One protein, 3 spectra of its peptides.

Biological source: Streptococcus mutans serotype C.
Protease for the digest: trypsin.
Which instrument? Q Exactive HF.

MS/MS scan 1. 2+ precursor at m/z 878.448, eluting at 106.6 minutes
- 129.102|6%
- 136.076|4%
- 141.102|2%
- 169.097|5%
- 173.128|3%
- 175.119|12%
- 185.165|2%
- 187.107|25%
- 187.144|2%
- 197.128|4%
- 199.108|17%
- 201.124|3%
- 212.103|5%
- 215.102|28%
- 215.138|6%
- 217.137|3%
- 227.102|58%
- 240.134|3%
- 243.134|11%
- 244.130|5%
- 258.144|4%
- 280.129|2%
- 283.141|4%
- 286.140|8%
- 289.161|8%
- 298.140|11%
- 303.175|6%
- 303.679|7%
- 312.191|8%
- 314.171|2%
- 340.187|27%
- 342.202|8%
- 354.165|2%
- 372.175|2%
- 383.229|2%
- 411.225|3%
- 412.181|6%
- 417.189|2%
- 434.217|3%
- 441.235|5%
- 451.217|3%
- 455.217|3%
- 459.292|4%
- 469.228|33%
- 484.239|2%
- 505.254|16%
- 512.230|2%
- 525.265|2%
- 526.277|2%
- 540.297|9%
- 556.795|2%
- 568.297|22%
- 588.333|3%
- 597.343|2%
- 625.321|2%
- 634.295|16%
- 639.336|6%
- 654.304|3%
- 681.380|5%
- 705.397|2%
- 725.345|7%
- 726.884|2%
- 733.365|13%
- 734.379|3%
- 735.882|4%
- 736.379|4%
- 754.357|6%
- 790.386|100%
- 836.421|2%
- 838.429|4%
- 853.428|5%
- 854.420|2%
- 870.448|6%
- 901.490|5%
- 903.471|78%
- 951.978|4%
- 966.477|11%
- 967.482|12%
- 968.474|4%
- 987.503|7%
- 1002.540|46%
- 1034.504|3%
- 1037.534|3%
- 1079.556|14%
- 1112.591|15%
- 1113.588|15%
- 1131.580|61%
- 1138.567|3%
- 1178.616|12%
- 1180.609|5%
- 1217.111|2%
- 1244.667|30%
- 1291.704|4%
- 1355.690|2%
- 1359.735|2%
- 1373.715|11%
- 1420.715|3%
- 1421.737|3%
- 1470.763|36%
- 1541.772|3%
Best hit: DVAPEIEVIGVEAMGAR, 0.99
Fragment ions: 141.102 -> internal AP-CO, 169.097 -> internal AP, 175.119 -> y1, 187.107 -> a2, 199.108 -> internal PE-CO, 215.102 -> b2, 215.138 -> internal EI-CO, 227.102 -> internal PE, 243.134 -> internal EI, 258.144 -> a3, 280.129 -> internal APE-H2O, 286.140 -> b3, 298.140 -> internal APE, 303.175 -> y3, 340.187 -> internal PEI, 342.202 -> internal IEV, 354.165 -> internal EIE-H2O, 372.175 -> internal EIE, 411.225 -> internal APEI, 417.189 -> y4-NH3, 434.217 -> y4, 469.228 -> internal PEIE, 484.239 -> a5, 505.254 -> y5, 512.230 -> b5, 568.297 -> internal PEIEV, 625.321 -> b6, 634.295 -> y6, 681.380 -> internal PEIEVI, 726.884 -> y14-H2O 2+, 733.365 -> y7, 735.882 -> y14 2+, 736.379 -> y14 2+ isotope, 754.357 -> b7, 790.386 -> y8, 853.428 -> b8, 903.471 -> y9, 1002.540 -> y10, 1131.580 -> y11, 1244.667 -> y12, 1355.690 -> y13-H2O, 1373.715 -> y13, 1470.763 -> y14

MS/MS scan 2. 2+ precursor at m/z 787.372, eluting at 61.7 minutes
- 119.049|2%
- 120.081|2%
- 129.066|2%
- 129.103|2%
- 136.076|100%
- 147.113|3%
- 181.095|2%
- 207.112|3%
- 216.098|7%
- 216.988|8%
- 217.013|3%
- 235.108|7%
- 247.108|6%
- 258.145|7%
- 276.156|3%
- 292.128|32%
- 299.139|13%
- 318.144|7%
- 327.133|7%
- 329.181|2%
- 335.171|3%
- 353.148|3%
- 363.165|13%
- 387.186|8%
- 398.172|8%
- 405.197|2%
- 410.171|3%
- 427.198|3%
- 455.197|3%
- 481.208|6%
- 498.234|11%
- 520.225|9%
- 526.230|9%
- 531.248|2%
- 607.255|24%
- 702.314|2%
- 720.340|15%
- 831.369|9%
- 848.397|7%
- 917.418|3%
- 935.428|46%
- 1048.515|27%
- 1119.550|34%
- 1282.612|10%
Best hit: GAYYAISQLSDEEK, 0.99
Fragment ions: 129.066 -> b2, 129.103 -> y1-H2O, 136.076 -> imm. Y, 147.113 -> y1, 207.112 -> internal AY-CO, 216.098 -> internal SQ, 235.108 -> internal AY, 258.145 -> y2-H2O, 276.156 -> y2, 292.128 -> b3, 299.139 -> internal YY-CO, 327.133 -> internal YY, 329.181 -> internal ISQ, 387.186 -> y3-H2O, 398.172 -> internal AYY, 405.197 -> y3, 427.198 -> a4, 455.197 -> b4, 498.234 -> a5, 520.225 -> y4, 526.230 -> b5, 607.255 -> y5, 720.340 -> y6, 831.369 -> y7-NH3, 848.397 -> y7, 917.418 -> y8-H2O, 935.428 -> y8, 1048.515 -> y9, 1119.550 -> y10, 1282.612 -> y11

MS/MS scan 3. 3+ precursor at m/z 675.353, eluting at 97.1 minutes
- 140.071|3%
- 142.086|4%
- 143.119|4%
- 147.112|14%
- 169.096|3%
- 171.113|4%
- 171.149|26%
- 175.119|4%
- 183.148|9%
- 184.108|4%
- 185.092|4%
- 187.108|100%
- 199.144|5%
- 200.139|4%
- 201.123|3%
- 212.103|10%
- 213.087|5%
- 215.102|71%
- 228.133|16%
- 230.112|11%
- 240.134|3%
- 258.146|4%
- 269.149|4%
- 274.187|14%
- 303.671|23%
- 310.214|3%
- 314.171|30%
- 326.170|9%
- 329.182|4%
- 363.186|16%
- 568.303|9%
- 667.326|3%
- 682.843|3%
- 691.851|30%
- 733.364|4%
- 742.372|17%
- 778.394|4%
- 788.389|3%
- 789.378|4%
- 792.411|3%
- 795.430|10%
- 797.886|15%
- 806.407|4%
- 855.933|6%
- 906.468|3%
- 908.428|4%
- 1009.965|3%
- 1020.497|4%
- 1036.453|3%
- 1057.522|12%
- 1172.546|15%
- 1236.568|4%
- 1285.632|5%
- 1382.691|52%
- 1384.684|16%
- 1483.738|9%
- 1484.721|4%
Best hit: DVVVQTPLDFDRYLSEK, 0.90
Fragment ions: 147.112 -> y1, 171.149 -> internal VV-CO, 187.108 -> a2, 199.144 -> internal VV, 200.139 -> internal VQ-CO, 201.123 -> internal LS, 212.103 -> internal QT-H2O, 215.102 -> b2, 228.133 -> internal VQ, 230.112 -> internal QT, 258.146 -> y2-H2O, 314.171 -> b3, 326.170 -> internal PLD, 329.182 -> internal VQT, 363.186 -> y3, 682.843 -> y11-H2O 2+, 691.851 -> y11 2+, 733.364 -> y12-H2O 2+, 742.372 -> y12 2+, 795.430 -> y6, 797.886 -> y13-NH3 2+, 806.407 -> y13 2+, 855.933 -> y14 2+, 1057.522 -> y8, 1172.546 -> y9, 1285.632 -> y10, 1382.691 -> y11, 1483.738 -> y12

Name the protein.
L-threonine dehydratase (ilvA, A0AAX1K1M0).

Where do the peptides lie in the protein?
DVVVQTPLDFDRYLSEK (16-32), GAYYAISQLSDEEK (54-67), DVAPEIEVIGVEAMGAR (198-214).

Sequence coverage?
12% (48 of 416 residues).